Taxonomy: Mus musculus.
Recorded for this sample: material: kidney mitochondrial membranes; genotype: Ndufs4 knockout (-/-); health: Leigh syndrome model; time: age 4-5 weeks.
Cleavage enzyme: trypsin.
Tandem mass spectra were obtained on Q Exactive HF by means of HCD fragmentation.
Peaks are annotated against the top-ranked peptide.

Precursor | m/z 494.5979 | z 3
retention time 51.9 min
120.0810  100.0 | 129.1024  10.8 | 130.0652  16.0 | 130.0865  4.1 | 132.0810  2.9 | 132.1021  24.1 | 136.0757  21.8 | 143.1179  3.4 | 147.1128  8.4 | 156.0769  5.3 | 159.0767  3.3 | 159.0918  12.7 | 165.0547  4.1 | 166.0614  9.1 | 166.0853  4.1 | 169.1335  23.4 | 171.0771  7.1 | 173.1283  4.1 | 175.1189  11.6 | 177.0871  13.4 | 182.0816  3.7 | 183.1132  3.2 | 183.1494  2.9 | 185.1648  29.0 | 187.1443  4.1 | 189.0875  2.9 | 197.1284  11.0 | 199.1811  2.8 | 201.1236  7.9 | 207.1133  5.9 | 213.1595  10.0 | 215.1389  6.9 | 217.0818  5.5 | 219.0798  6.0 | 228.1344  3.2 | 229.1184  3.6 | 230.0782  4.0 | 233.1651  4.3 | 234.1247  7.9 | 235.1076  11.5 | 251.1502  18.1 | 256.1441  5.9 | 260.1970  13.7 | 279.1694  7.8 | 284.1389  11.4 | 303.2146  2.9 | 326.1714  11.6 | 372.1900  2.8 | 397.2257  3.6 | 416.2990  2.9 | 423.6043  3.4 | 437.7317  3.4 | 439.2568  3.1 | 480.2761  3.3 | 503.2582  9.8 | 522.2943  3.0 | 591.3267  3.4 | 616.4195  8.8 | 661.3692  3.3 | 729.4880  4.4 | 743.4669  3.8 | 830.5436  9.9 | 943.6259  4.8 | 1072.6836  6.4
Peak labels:
  120.0810 imm F
  132.1021 y1
  159.0918 imm W
  251.1502 b2
  279.1694 y2
  397.2257 int PWL
  437.7317 b7(2+)
  591.3267 b5
Proposed peptide: IHKPDPWLSEFL
Probability: 0.80